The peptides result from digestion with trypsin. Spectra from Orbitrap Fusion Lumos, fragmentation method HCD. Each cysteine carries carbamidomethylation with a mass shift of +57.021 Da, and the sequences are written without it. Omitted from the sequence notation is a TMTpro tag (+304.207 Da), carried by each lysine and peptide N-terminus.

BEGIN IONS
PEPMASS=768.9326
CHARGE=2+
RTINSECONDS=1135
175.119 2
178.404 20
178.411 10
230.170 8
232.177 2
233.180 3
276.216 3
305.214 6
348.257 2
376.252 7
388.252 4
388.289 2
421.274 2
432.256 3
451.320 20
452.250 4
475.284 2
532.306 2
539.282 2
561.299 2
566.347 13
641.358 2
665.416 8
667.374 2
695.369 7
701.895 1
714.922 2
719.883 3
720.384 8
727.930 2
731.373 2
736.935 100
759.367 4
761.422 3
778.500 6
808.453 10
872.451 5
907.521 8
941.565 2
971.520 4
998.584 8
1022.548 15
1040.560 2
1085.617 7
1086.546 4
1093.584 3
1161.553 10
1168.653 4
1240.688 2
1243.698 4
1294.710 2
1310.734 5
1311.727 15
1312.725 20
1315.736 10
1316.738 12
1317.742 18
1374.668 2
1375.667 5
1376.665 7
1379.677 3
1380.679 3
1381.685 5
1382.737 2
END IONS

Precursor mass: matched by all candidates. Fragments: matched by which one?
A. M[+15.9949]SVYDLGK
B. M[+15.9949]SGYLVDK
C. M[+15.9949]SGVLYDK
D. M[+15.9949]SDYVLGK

(B)
b and y ions matched to peaks: 6 for A, 13 for B, 11 for C and 6 for D.

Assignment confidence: 99%
Fragment annotation: y1 at 451.320, y2 at 566.347, y3 at 665.416, y4 at 778.500, y5 at 941.565, y6 at 998.584, y7 at 1085.617, b1 at 452.250, b2 at 539.282, b4 at 759.367, b5 at 872.451, b6 at 971.520, b7 at 1086.546, b2-CH4SO at 475.284, b3-CH4SO at 532.306, b4-CH4SO at 695.369, b5-CH4SO at 808.453, b6-CH4SO at 907.521, b7-CH4SO at 1022.548, a4 at 731.373, precursor-CH4SO 2+ at 736.935, whole tag at 305.214